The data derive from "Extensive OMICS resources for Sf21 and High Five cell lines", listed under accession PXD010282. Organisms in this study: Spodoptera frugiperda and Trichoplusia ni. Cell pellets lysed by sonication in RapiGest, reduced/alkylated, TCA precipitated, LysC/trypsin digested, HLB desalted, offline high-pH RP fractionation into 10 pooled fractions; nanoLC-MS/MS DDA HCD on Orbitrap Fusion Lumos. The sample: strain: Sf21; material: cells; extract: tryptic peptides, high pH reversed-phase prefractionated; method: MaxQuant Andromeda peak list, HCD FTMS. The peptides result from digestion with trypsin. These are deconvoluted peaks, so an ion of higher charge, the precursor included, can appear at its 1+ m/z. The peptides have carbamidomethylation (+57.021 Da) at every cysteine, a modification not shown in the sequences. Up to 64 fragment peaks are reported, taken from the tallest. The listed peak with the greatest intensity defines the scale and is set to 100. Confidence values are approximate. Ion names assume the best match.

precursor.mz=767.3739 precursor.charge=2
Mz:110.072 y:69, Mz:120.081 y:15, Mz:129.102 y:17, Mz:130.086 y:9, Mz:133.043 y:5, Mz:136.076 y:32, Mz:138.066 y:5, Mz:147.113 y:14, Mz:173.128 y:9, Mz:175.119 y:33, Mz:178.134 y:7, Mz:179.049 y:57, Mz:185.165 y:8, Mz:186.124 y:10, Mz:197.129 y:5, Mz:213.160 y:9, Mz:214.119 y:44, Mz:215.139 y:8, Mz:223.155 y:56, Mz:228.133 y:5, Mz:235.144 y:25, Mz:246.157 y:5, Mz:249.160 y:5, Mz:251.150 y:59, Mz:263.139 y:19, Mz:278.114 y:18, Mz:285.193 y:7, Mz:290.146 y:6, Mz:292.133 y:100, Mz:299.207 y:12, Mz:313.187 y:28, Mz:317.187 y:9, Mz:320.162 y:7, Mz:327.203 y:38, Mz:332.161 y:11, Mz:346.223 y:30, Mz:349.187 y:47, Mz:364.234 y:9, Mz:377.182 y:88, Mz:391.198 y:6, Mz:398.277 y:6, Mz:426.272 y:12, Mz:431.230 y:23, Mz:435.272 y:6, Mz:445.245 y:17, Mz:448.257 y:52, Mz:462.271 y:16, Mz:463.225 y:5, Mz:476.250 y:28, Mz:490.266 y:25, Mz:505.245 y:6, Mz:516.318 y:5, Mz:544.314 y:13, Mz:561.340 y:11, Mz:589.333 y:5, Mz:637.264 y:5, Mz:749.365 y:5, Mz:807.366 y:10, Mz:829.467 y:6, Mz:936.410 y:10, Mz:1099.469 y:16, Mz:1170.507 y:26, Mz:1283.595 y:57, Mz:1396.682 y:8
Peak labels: 175.12 = y1, 290.15 = y2, 637.26 = y5, 807.37 = y7, 936.41 = y8, 1099.47 = y9, 1170.51 = y10, 1283.60 = y11, 1396.68 = y12, 251.15 = b2, 364.23 = b3, 435.27 = b4, 346.22 = b3-H2O, 223.16 = a2, 110.07 = imm H, 136.08 = imm Y
Assignment: HLLAYEAVSMEDR
Confidence in the match: very strong
Could also be: none
Modifications: none; Chemical formula: C66H104N18O22S; Mass error: +2.6 ppm; Intensity explained: 33%; Neutral mass: 1532.733 Da; Residues the ladder does not order: A7-V8, S9-E11